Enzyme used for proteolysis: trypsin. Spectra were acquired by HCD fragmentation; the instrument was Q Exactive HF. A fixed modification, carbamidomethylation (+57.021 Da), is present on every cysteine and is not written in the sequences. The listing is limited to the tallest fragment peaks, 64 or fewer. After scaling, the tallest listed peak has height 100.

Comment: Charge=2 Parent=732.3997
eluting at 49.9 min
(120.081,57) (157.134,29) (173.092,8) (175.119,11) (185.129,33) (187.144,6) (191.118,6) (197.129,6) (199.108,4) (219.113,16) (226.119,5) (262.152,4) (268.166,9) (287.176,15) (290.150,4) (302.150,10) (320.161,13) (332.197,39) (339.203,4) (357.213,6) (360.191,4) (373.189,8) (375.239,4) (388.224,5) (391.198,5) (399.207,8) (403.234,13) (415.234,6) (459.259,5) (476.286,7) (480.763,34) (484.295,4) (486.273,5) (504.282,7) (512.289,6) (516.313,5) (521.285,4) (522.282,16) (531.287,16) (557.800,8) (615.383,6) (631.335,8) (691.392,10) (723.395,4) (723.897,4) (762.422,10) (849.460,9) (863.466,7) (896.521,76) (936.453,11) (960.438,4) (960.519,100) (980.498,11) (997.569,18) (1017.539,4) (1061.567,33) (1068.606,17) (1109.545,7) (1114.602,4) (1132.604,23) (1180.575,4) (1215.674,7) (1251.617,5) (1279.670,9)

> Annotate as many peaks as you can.
imm(F) (120.08), a2 (157.13), int(AT) (173.09), y1 (175.12), b2 (185.13), int(FA-CO) (191.12), int(TP) (199.11), int(FA) (219.11), int(FAT-H2O) (302.15), int(FAT) (320.16), b3 (332.20), a4 (375.24), b4 (403.23), a5 (476.29), y8²⁺ (480.76), b5-H2O (486.27), b5 (504.28), y4 (516.31), y9-H2O²⁺ (522.28), y9²⁺ (531.29), y10-H2O²⁺ (557.80), y5 (615.38), y11-H2O²⁺ (631.34), precursor-H2O²⁺ (723.40), precursor-H2O²⁺ iso1 (723.90), y6 (762.42), y7 (863.47), y8-CH4SO (896.52), y8 (960.52), y9-CH4SO (997.57), y9 (1061.57), y10-CH4SO (1068.61), y10-H2O (1114.60), y10 (1132.60), y11-CH4SO (1215.67), y11 (1279.67)

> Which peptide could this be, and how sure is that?
ALFATPTM(+15.99)VEVLR
Match probability: 0.99
Apparently also in the isolation window: ITAAEMSAGLGAAFR, 2+, precursor 733.38. Ions: b4 (357.21), y5 (521.29), y7 (691.39), y9 (849.46), y10 (980.50), y11 (1109.55), y12 (1180.58), y13 (1251.62)